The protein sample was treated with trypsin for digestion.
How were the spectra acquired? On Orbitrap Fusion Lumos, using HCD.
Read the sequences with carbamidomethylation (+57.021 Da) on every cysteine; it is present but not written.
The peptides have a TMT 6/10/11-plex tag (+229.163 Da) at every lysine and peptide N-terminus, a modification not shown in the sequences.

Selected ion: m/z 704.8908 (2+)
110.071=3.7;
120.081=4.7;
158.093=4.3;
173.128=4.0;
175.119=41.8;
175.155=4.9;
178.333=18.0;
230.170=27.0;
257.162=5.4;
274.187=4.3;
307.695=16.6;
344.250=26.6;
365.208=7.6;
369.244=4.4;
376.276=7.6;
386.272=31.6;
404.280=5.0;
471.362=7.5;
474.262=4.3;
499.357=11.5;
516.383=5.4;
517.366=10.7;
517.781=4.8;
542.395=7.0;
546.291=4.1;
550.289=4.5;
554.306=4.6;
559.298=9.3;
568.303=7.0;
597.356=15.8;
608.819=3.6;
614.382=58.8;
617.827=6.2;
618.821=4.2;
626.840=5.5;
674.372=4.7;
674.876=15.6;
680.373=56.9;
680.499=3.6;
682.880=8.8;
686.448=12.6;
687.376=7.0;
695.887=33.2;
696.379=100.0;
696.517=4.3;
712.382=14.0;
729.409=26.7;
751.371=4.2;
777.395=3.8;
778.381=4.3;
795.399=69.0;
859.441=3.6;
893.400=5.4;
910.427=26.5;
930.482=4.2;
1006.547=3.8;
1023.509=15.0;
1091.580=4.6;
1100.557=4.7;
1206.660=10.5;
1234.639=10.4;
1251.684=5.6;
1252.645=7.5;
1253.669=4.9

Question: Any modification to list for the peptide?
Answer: Reportable modification: yes; deamidation on N3.

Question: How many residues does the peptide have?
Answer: It has 10 residues.

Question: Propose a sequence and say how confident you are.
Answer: RLN(deam)DFASTVR (99%)

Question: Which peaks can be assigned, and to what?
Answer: 120.081 -> immonium F, 158.093 -> y1-NH3+, 175.119 -> y1+, 230.170 -> whole tag, 257.162 -> y2-NH3+, 274.187 -> y2+, 386.272 -> b1+, 471.362 -> a2+, 474.262 -> b6++, 499.357 -> b2+, 517.781 -> b7++, 559.298 -> b8-H2O++, 568.303 -> b8++, 597.356 -> b3-NH3+, 614.382 -> b3+, 680.373 -> y6+, 695.887 -> parent-H2O++, 696.379 -> parent-NH3++, 712.382 -> b4-NH3+, 729.409 -> b4+, 777.395 -> y7-H2O+, 795.399 -> y7+, 893.400 -> y8-NH3+, 910.427 -> y8+, 930.482 -> b6-NH3+, 1023.509 -> y9+